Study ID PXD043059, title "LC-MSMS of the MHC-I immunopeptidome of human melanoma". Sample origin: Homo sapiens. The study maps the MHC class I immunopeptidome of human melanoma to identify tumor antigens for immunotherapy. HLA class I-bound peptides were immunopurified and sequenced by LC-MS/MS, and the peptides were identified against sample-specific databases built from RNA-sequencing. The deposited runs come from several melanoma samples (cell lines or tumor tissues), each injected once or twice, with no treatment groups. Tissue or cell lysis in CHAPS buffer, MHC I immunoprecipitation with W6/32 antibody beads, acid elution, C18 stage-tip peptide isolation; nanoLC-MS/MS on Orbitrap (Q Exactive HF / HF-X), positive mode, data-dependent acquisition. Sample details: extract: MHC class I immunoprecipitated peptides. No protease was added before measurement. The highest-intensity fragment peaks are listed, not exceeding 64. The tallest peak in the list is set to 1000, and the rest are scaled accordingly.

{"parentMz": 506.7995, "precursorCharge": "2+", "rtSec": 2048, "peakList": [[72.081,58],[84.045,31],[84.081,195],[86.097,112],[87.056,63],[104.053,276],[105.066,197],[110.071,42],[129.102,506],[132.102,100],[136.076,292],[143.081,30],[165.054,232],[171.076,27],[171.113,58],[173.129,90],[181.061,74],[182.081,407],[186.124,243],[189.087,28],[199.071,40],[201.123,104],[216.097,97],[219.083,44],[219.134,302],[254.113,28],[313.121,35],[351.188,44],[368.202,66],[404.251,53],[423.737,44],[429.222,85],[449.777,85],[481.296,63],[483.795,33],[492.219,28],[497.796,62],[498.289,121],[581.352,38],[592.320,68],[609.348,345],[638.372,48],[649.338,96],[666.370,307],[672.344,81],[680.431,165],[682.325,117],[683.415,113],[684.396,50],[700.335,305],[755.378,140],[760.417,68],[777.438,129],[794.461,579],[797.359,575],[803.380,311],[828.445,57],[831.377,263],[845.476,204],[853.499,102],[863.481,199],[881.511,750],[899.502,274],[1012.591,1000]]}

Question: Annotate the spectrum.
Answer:
132.102 y1 +L
219.134 y2 +S
404.251 y4 +GK
449.777 y8(2+)
368.202 b3 +NPR
481.296 b4 +L
609.348 b5 +Q
666.370 b6 +G
794.461 b7 +K
881.511 b8 +S
201.123 y2-H2O
592.320 b5-NH3
649.338 b6-NH3
777.438 b7-NH3
863.481 b8-H2O
87.056 a1
581.352 a5
638.372 a6
853.499 a8
497.796 p-H2O(2+)
498.289 p-NH3(2+)
1012.591 p
84.045 immonium Q-NH3
84.081 immonium K-NH3
86.097 immonium L/I

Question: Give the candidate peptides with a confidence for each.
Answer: NPRLQGKSL [confident, 99%]
Probable second peptide in the scan: SQGRPSSMY, charge 2, m/z 506.73; its peaks: y1 182.081, b2 216.097, y2 313.121, b4 429.222, b7 700.335, y7 797.359, b8 831.377